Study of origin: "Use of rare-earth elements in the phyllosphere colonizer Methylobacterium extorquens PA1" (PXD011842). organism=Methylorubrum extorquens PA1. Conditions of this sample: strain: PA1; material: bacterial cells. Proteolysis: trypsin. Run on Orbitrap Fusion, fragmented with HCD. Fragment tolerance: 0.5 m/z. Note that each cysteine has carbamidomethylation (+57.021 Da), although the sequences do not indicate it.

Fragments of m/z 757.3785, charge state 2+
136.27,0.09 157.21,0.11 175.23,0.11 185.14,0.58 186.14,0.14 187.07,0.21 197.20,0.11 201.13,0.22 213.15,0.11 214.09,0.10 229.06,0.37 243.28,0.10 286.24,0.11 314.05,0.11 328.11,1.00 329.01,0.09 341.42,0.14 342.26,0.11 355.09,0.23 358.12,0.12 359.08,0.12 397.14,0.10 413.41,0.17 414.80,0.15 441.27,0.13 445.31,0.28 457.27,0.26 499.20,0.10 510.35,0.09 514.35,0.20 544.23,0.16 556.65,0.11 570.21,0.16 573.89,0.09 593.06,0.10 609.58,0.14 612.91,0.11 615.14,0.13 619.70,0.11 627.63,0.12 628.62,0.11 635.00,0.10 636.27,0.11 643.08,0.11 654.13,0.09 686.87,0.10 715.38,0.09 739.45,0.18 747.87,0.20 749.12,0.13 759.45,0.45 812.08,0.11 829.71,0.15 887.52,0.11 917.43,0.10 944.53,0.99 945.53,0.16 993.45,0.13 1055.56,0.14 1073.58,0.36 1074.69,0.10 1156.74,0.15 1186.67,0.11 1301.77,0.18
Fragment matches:
- 175.23: y1
- 445.31: y4
- 887.52: y8
- 944.53: y9
- 1073.58: y10
- 1186.67: y11
- 1301.77: y12
- 213.15: b2
- 328.11: b3
- 441.27: b4
- 570.21: b5
- 627.63: b6
- 157.21: y1-H2O
- 286.24: y2-NH3
- 1055.56: y10-H2O
- 185.14: a2
- 413.41: a4
- 945.53: y9+i
- 1074.69: y10+i
Assignment: VIDLEGEPTDAAQR 99%
Monoisotopic mass: 1512.7420 Da
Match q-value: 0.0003
Residues the ladder does not order: V1-I2, E7-D10, A11-Q13